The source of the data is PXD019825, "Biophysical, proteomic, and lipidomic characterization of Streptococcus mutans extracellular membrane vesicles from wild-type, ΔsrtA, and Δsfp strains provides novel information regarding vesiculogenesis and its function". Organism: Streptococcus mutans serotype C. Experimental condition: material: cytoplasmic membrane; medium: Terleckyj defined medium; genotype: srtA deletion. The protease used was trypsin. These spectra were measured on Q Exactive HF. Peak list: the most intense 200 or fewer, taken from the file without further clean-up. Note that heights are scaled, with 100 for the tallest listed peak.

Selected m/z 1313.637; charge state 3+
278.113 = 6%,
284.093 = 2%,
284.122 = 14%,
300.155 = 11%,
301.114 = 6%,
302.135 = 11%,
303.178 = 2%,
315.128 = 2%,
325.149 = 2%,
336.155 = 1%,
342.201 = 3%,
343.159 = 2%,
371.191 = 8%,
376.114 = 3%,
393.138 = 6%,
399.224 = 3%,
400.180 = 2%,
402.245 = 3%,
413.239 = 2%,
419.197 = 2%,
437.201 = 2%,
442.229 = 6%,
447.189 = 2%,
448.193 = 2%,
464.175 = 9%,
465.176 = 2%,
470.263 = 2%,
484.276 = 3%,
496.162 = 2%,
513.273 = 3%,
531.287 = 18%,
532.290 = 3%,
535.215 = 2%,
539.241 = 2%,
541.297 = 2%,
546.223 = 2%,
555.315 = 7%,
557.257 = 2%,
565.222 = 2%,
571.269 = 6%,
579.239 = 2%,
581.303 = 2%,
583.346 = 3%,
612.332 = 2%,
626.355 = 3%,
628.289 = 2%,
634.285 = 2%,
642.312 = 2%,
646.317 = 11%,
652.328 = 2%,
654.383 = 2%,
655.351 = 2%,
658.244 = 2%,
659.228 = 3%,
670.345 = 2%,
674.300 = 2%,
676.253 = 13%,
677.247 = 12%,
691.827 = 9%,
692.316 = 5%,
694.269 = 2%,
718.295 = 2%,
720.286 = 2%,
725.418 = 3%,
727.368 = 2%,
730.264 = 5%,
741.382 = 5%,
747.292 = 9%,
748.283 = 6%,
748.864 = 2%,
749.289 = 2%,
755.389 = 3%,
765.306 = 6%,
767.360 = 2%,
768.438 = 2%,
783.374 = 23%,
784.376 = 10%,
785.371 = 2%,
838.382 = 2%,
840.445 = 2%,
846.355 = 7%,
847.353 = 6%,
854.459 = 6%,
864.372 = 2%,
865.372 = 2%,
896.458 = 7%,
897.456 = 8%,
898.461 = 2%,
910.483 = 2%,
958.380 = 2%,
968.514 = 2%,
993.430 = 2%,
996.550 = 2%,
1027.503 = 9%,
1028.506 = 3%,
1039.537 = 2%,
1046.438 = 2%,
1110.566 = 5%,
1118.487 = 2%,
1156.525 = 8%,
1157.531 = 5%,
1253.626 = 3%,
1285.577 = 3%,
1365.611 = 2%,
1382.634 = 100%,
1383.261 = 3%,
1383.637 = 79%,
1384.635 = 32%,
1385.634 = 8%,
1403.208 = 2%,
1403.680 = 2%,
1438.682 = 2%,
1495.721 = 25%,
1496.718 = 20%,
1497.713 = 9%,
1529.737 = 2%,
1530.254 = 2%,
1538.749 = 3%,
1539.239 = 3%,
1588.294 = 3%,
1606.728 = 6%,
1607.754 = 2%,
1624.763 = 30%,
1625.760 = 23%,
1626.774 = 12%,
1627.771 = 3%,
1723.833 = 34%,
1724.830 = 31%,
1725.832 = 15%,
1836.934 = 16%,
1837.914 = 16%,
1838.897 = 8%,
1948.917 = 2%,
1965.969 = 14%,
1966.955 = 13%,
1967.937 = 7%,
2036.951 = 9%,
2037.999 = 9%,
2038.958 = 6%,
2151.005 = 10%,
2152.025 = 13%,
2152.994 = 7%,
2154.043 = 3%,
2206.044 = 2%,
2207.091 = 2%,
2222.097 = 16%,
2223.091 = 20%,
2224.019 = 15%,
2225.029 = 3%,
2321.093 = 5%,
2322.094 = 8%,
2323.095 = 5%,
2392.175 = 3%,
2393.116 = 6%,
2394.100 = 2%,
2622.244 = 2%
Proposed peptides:
1. ETAYNDAVEAAAIDLAVANAEIVELPEEMIHDEVQR: very strong
Modified residues: none; Calculated monoisotopic mass: 3937.8891 Da; Source protein: Trigger factor (tig, Q8CWZ6); Position in protein: 281-316; Measured neutral mass: 3937.889 Da; Residues whose order the peaks leave open: E1-A3, Y4-N5, A10-L15, A16-V17, A18-A20, Q35-R36
Annotation: int. YN (278.113), b3-H2O (284.122), int. AVE (300.155), int. NDA (301.114), b3 (302.135), y2 (303.178), int. NAE (315.128), int. TAY (336.155), int. IDL (342.201), int. EAAA (343.159), int. AVEA (371.191), int. YND (393.138), int. DLAV (399.224), int. NDAV (400.180), y3 (402.245), int. AIDL (413.239), b4-H2O (447.189), int. AYND (464.175), int. AYND M+1 (465.176), y4-H2O (513.273), y4 (531.287), y4 M+1 (532.290), b5 (579.239), y10-H2O 2+ (634.285), y5 (646.317), b6-H2O (676.253), b6-NH3 (677.247), y11 2+ (691.827), b6 (694.269), b7-H2O (747.292), b7-NH3 (748.283), b7-NH3 M+1 (749.289), b7 (765.306), y6 (783.374), y6 M+1 (784.376), b8-H2O (846.355), b8-H2O M+1 (847.353), b8 (864.372), b8 M+1 (865.372), y7 (896.458), y7 M+1 (897.456), y7 M+2 (898.461), b9 (993.430), y8 (1027.503), y8 M+1 (1028.506), b10-H2O (1046.438), y9 (1156.525), y9 M+1 (1157.531), y10 (1285.577), y11-NH3 (1365.611), y11 (1382.634), y11 M+1 (1383.637), y11 M+2 (1384.635), y11 M+3 (1385.634), y12 (1495.721), y12 M+1 (1496.718), y12 M+2 (1497.713), y13-NH3 (1607.754), y13 (1624.763), y13 M+1 (1625.760), y13 M+2 (1626.774), y13 M+3 (1627.771), y14 (1723.833), y14 M+1 (1724.830), y14 M+2 (1725.832), y15 (1836.934), y16-NH3 (1948.917), y16 (1965.969), y19 (2222.097), y19 M+1 (2223.091), y21 (2392.175)